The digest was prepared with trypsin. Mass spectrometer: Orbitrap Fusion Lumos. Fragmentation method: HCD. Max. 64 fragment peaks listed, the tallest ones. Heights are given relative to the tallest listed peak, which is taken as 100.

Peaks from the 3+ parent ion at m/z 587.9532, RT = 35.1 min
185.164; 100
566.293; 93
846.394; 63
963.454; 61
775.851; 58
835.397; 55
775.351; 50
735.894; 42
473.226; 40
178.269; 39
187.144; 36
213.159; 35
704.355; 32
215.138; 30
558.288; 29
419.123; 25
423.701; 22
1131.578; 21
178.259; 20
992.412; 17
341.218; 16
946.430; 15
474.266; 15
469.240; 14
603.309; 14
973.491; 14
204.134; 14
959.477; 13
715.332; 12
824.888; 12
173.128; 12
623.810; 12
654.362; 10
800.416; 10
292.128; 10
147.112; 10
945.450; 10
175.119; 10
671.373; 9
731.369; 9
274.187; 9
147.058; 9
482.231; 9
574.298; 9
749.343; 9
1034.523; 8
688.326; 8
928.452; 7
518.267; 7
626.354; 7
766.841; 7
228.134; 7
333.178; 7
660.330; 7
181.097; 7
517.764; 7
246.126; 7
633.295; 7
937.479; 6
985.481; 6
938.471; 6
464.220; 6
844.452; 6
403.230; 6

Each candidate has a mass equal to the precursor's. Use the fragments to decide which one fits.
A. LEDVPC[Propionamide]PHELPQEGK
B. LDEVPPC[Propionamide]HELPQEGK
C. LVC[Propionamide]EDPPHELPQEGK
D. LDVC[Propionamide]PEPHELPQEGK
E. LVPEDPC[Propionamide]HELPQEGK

It's C: LVC[Propionamide]EDPPHELPQEGK.

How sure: fairly confident
Peaks accounted for: y1 = 147.112 | a2 = 185.164 | y2 = 204.134 | b2 = 213.159 | y3 = 333.178 | int. C[Propionamide]ED = 419.123 | y8^2+ = 469.240 | y9^2+ = 517.764 | y9^2+ iso1 = 518.267 | y5 = 558.288 | y10^2+ = 566.293 | int. PPHEL = 574.298 | y11^2+ = 623.810 | y6 = 671.373 | y12^2+ = 688.326 | y13-17^2+ = 766.841 | y13^2+ = 775.351 | y13^2+ iso1 = 775.851 | y7 = 800.416 | y14^2+ = 824.888 | y8 = 937.479 | y9 = 1034.523 | y10 = 1131.578